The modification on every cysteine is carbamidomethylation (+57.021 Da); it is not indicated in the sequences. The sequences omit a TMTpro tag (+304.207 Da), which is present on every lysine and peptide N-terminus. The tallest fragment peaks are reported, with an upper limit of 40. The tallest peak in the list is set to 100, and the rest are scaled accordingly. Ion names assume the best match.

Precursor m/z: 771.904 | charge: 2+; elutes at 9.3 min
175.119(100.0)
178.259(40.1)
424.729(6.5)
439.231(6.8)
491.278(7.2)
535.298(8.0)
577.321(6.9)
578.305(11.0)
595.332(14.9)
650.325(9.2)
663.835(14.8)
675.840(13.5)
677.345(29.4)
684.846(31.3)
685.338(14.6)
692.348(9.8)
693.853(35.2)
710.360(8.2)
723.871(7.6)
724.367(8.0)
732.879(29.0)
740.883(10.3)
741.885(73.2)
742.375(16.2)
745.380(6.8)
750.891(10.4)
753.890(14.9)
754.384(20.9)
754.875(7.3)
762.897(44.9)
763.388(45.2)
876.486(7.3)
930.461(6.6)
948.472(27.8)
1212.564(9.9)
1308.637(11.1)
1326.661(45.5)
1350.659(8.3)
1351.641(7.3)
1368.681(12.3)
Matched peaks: 175.12 (y1 +R), 595.33 (y4 +TYR), 710.36 (y5 +D), 491.28 (b2 +GE), 677.35 (b4 +AD), 948.47 (b6 +RD), 1368.68 (b9 +TYR), 684.85 (b9 2+), 577.32 (y4-H2O), 578.31 (y4-NH3), 692.35 (y5-H2O), 424.73 (y6-H2O 2+), 930.46 (b6-H2O), 1350.66 (b9-H2O), 675.84 (b9-H2O 2+), 762.90 (precursor-H2O 2+), 763.39 (precursor-NH3 2+)
Assignment: GEADRDTYRR - 0.99
Calculated monoisotopic mass: 1541.7871 Da
Share of listed intensity explained: 48%
Order not fixed by the main ion series: G1-E2, A3-D4, T7-R9

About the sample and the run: Derived from Mus musculus. Sample details: material: heart. Digestion was done with trypsin. How were the spectra acquired? On Orbitrap Fusion Lumos, using HCD.